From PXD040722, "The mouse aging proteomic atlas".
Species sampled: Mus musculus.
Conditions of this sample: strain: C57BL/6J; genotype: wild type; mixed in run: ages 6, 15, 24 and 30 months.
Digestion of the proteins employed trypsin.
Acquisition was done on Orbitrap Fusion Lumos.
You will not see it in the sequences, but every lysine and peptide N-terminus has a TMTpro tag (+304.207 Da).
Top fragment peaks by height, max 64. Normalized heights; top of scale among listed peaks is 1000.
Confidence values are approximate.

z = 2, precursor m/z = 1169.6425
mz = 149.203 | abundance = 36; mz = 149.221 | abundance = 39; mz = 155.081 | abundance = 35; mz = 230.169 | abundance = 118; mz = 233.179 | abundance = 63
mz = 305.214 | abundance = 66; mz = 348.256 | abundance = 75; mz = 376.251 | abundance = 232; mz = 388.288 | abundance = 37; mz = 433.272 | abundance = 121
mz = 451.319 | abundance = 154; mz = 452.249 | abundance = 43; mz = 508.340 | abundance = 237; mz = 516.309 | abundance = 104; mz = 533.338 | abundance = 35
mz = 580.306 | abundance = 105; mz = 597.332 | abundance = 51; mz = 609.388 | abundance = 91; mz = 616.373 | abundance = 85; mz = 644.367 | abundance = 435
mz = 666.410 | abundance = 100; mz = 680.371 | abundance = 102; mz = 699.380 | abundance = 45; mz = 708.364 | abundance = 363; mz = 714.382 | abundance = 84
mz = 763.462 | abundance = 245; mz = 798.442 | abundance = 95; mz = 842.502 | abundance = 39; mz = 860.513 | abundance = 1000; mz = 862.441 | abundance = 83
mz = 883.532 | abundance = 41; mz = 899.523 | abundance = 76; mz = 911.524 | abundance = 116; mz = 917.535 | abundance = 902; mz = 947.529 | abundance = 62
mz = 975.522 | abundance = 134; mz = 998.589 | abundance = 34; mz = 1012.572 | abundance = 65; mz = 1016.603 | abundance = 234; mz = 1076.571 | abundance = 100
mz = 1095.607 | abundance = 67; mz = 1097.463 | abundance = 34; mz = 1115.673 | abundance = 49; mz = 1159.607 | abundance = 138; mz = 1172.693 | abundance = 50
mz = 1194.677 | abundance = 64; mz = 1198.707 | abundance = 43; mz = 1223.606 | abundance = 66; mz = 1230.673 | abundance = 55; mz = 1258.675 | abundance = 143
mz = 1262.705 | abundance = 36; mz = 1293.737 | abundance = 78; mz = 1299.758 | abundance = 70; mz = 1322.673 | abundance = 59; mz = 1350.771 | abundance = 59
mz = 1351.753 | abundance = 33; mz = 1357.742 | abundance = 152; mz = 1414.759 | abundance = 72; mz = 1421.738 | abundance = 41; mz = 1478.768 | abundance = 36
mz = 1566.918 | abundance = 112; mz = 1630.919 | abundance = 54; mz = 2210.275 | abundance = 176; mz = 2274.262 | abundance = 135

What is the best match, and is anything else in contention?
- AGM[+15.9949]QPGLTM[+15.9949]VVGPPGTGK, 99%

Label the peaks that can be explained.
* 155.081 = int PG
* 305.214 = whole tag
* 348.256 = a1+
* 376.251 = b1+
* 433.272 = b2+
* 451.319 = y1+
* 508.340 = y2+
* 516.309 = b3-CH4SO+
* 580.306 = b3+
* 609.388 = y3+
* 644.367 = b4-CH4SO+
* 666.410 = y4+
* 680.371 = a4+
* 708.364 = b4+
* 763.462 = y5+
* 798.442 = b6-CH4SO+
* 842.502 = y6-H2O+
* 860.513 = y6+
* 862.441 = b6+
* 899.523 = y7-H2O+
* 911.524 = b7-CH4SO+
* 917.535 = y7+
* 947.529 = a7+
* 975.522 = b7+
* 998.589 = y8-H2O+
* 1012.572 = b8-CH4SO+
* 1016.603 = y8+
* 1076.571 = b8+
* 1115.673 = y9+
* 1159.607 = b9-CH4SO+
* 1198.707 = y10-CH4SO+
* 1223.606 = b9+
* 1258.675 = b10-CH4SO+
* 1262.705 = y10+
* 1299.758 = y11-CH4SO+
* 1322.673 = b10+
* 1357.742 = b11-CH4SO+
* 1414.759 = b12-CH4SO+
* 1421.738 = b11+
* 1478.768 = b12+
* 1566.918 = y14-CH4SO+
* 1630.919 = y14+

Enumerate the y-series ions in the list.
y1, y2, y3, y4, y5, y6, y7, y8, y9, y10 and y14.